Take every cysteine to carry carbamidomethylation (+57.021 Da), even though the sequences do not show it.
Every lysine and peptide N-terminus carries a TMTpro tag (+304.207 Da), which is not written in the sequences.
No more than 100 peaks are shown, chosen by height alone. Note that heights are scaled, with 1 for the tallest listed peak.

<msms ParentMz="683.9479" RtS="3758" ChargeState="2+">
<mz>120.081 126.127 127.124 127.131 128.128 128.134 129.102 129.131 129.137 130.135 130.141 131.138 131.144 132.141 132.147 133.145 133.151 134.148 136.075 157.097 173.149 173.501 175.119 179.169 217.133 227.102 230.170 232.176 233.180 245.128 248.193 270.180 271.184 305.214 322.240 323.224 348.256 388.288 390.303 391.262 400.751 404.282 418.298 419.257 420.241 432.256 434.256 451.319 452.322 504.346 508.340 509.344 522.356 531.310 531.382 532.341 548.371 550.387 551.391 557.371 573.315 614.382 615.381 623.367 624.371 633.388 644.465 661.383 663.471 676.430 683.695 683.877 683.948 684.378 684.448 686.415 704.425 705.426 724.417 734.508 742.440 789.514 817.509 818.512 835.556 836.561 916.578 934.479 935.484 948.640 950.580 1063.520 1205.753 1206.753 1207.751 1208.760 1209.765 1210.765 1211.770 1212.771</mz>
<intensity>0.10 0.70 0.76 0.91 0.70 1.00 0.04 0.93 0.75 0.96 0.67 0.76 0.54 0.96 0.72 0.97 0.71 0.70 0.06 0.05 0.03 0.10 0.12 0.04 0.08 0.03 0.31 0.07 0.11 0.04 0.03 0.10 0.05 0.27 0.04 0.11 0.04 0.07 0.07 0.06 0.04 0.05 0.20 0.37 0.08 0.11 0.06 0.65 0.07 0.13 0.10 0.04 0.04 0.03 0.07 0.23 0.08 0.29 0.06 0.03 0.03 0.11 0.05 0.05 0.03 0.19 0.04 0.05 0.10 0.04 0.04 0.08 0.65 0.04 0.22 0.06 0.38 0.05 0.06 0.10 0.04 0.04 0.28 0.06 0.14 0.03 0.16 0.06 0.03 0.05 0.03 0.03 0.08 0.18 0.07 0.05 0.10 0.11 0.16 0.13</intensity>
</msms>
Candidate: NITAIVK - secure
Mods: only the fixed ones
Chemical formula: C50[13C]14H113N11[15N]4O16
Theoretical neutral mass: 1365.8841 Da
Error: -2.1 ppm
Matched intensity: 80%
Bond coverage: 6 of 6
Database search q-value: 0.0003
Observed mass: 1365.881 Da
Fragment ions:
451.32 → y1
550.39 → y2
663.47 → y3
734.51 → y4
835.56 → y5
948.64 → y6
419.26 → b1
532.34 → b2
633.39 → b3
704.43 → b4
817.51 → b5
916.58 → b6
686.42 → b4-H2O
391.26 → a1
504.35 → a2
676.43 → a4
789.51 → a5
683.95 → p^2
305.21 → whole tag
126.13 → reporter ion
127.12 → reporter ion
127.13 → reporter ion
128.13 → reporter ion
128.13 → reporter ion
129.13 → reporter ion
129.14 → reporter ion
130.14 → reporter ion
130.14 → reporter ion
131.14 → reporter ion
131.14 → reporter ion
132.14 → reporter ion
132.15 → reporter ion
133.15 → reporter ion
133.15 → reporter ion
134.15 → reporter ion
452.32 → y1 M+1
551.39 → y2 M+1
684.45 → p^2 M+1
705.43 → b4 M+1
818.51 → b5 M+1
836.56 → y5 M+1

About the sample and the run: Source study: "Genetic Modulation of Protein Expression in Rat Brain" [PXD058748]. The sample is from Rattus norvegicus. Digestion protease: trypsin. Instrument and fragmentation method: Orbitrap Fusion, HCD.